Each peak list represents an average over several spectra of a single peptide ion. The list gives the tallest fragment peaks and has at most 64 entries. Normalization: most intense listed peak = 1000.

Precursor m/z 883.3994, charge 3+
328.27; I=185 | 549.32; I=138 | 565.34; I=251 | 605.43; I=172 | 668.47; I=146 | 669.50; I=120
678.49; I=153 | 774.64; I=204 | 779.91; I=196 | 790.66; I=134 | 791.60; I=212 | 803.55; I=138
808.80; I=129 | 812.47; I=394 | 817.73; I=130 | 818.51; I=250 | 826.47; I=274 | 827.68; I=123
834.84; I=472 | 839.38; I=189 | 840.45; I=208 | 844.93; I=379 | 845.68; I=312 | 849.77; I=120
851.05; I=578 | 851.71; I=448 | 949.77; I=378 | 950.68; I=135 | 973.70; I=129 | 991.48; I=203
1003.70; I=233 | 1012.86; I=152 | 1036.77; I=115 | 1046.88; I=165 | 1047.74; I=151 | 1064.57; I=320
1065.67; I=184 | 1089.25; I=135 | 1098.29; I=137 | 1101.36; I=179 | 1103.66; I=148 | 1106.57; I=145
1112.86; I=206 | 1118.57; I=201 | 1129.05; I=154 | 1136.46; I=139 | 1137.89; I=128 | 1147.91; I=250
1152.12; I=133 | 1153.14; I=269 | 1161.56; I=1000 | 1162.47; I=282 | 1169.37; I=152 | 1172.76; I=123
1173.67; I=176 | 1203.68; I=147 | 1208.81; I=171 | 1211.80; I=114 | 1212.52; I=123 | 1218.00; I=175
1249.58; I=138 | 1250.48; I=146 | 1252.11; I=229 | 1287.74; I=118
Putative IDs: {"ILEPNTPFNFILMDSAS[Phospho]EDEASK": 0.50, "ILEPNTPFNFILMDS[Phospho]ASEDEASK": 0.30, "ILEPNTPFNFILMDSASEDEAS[Phospho]K": 0.10, "ILEPNT[Phospho]PFNFILMDSASEDEASK": 0.05}
Peak assignments, taking the likeliest candidate:
- 851.05: parent-H3PO4 3+
- 845.68: y7
- 818.51: y8-H3PO4
- 1003.70: y9
- 1118.57: y10
- 1173.67: b10
- 678.49: y6
- 668.47: b6
- 549.32: y5
- 1249.58: y11
- 1172.76: b20 2+
- 1211.80: y21 2+

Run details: The sample originates from Plasmodium falciparum. Fragmentation used: CID. Fragment tolerance: 0.5 m/z.